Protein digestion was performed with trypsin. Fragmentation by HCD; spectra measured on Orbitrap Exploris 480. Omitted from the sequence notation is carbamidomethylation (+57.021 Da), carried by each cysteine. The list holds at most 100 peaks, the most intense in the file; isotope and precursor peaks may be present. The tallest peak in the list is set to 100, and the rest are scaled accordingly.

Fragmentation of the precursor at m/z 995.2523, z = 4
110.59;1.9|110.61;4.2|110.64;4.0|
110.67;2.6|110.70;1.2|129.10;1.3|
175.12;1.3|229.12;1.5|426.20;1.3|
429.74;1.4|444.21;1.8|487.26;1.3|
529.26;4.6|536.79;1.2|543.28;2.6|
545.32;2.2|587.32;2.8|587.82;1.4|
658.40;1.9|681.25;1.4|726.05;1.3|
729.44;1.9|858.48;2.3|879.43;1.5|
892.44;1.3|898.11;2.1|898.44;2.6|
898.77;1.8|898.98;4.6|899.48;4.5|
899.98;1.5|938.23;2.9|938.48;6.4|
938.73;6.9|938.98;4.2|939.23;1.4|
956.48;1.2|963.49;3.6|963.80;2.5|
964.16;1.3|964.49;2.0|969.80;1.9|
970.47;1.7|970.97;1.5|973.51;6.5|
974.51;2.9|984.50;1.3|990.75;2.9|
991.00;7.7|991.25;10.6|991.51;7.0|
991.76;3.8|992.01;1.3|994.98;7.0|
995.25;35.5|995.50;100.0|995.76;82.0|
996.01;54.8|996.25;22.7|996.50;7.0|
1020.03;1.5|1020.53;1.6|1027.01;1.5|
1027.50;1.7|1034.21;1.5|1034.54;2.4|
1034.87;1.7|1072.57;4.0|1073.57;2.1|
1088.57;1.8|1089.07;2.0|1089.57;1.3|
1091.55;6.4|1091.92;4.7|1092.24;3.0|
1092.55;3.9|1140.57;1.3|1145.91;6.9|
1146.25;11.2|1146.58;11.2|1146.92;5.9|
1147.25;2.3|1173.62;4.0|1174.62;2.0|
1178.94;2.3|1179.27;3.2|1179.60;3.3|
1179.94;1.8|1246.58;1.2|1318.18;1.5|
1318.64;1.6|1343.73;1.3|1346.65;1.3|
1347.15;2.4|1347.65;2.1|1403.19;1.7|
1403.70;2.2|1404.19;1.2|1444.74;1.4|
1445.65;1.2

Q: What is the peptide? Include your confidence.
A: LDSQVYGDHTSQITKEHLEPNLEGLTVDEAIQNKR (99%)

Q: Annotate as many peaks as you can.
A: 175.12 (y1 +R) | 545.32 (y4 +QNK) | 658.40 (y5 +I) | 729.44 (y6 +A) | 858.48 (y7 +E) | 429.74 (y7 2+) | 973.51 (y8 +D) | 487.26 (y8 2+) | 1072.57 (y9 +V) | 536.79 (y9 2+) | 1173.62 (y10 +T) | 587.32 (y10 2+) | 1343.73 (y12 +GL) | 898.98 (y16 2+) | 963.49 (y17 2+ +E) | 1020.03 (y18 2+ +L) | 1088.57 (y19 2+ +H) | 726.05 (y19 3+) | 1034.21 (y27 3+) | 1091.55 (y29 3+ +GD) | 1145.91 (y30 3+ +Y) | 1178.94 (y31 3+ +V) | 938.23 (y33 4+ +SQ) | 229.12 (b2 +LD) | 444.21 (b4 +SQ) | 543.28 (b5 +V) | 970.47 (b17 2+) | 1027.01 (b18 2+ +L) | 1346.65 (b24 2+) | 898.11 (b24 3+) | 1403.19 (b25 2+ +L) | 956.48 (y8-NH3) | 426.20 (b4-H2O) | 990.75 (precursor-H2O 4+) | 991.00 (precursor-NH3 4+) | 995.25 (precursor 4+) | 587.82 (y10 2+ iso1) | 898.44 (b24 3+ iso1) | 898.77 (b24 3+ iso2) | 899.48 (y16 2+ iso1) | 899.98 (y16 2+ iso2) | 938.48 (y33 4+ iso1) | 938.73 (y33 4+ iso2) | 938.98 (y33 4+ iso3) | 970.97 (b17 2+ iso1) | 974.51 (y8 iso1) | 991.25 (precursor-NH3 4+ iso1) | 991.51 (precursor-NH3 4+ iso2) | 991.76 (precursor-NH3 4+ iso3) | 995.50 (precursor 4+ iso1) | 995.76 (precursor 4+ iso2) | 996.01 (precursor 4+ iso3) | 1020.53 (y18 2+ iso1) | 1027.50 (b18 2+ iso1) | 1034.54 (y27 3+ iso1) | 1034.87 (y27 3+ iso2) | 1073.57 (y9 iso1) | 1089.07 (y19 2+ iso1) | 1089.57 (y19 2+ iso2) | 1146.25 (y30 3+ iso1) | 1146.58 (y30 3+ iso2) | 1146.92 (y30 3+ iso3) | 1174.62 (y10 iso1) | 1179.27 (y31 3+ iso1) | 1179.60 (y31 3+ iso2) | 1179.94 (y31 3+ iso3) | 1347.15 (b24 2+ iso1) | 1347.65 (b24 2+ iso2) | 1403.70 (b25 2+ iso1) | 1404.19 (b25 2+ iso2)